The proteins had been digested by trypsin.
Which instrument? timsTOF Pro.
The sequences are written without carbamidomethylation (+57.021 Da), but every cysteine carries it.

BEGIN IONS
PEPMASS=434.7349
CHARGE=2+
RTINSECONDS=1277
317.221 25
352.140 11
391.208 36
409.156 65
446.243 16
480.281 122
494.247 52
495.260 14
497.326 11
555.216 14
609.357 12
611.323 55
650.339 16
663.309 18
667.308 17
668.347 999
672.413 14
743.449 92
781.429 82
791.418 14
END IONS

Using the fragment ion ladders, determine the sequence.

The precursor has m/z 434.7349 and charge 2+, which gives a neutral mass of 867.455 Da.

y series, read from the C-terminus, beginning at water plus a proton (19.018):
y 317.221: +298.203 = a gap, left open
y 480.281: +163.060 = Y
y 611.323: +131.042 = M
y 668.347: +57.024 = G
y 781.429: +113.082 = L/I
Step from the final y ion to the whole peptide (MH+): 87.03 = S

That gives SLGMY[gap 298.203]; these steps do not settle the rest. L stands for leucine or isoleucine, which have the same mass.

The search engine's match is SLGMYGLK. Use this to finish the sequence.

298.203 Da is GLK, whose residues add up to 298.200.
Its calculated mass is 867.452 Da, and the precursor gives 867.455.

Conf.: firm
Assignments: y3 at 317.221 | y4 at 480.281 | y5 at 611.323 | y6 at 668.347 | y7 at 781.429 | internal-GMYG at 409.156